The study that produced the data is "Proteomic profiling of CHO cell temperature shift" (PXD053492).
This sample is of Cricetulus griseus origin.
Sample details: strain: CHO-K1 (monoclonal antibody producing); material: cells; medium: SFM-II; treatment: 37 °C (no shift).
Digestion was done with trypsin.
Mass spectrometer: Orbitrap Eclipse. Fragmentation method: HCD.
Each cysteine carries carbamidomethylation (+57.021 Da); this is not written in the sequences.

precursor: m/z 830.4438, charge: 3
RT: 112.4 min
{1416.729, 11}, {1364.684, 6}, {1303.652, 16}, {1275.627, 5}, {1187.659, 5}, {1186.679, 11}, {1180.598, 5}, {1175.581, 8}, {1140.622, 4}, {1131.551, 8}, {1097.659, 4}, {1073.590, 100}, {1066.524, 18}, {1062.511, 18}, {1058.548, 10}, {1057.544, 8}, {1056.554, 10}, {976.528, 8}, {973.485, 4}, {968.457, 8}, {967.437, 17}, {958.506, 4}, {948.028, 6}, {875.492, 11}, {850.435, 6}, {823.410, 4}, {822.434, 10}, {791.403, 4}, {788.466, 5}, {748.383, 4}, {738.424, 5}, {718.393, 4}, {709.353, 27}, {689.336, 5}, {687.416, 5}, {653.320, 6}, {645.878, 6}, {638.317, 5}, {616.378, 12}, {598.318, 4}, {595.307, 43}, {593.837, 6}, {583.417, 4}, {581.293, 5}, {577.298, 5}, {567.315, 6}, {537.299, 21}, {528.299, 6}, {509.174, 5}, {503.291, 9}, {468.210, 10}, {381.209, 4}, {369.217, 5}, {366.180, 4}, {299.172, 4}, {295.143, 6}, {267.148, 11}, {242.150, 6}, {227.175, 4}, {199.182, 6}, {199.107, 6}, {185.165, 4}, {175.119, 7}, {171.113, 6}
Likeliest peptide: TPEPAVPTGPDLQLPTSTALGTLGR
Estimated probability: 0.99
PTMs: none | Chemical formula: C109H181N29O37 | Calculated monoisotopic mass: 2488.3173 Da | Error: -3.1 ppm | Matched intensity: 61% | Bond coverage: 14 of 24 | Stretches of unproven order: T1-P2, E3-V6, P7-G9, P10-D11, G21-G24
Fragment assignments: 1073.59 (y11); 595.31 (b6); 537.30 (y11 2+); 1062.51 (b11); 1303.65 (b13); 616.38 (y6); 875.49 (y9); 1186.68 (y12); 1416.73 (b14); 822.43 (a9); 468.21 (int(PTGPD)); 1056.55 (y11-NH3); 503.29 (y5); 976.53 (y10); 1175.58 (b12); 175.12 (y1); 850.44 (b9); 948.03 (y19 2+); 593.84 (y12 2+); 242.15 (int(LQ)); 171.11 (a2); 199.11 (b2); 567.32 (a6); 528.30 (y11-H2O 2+); 687.42 (y7); 788.47 (y8); 577.30 (b6-H2O); 581.29 (int(PTGPDL))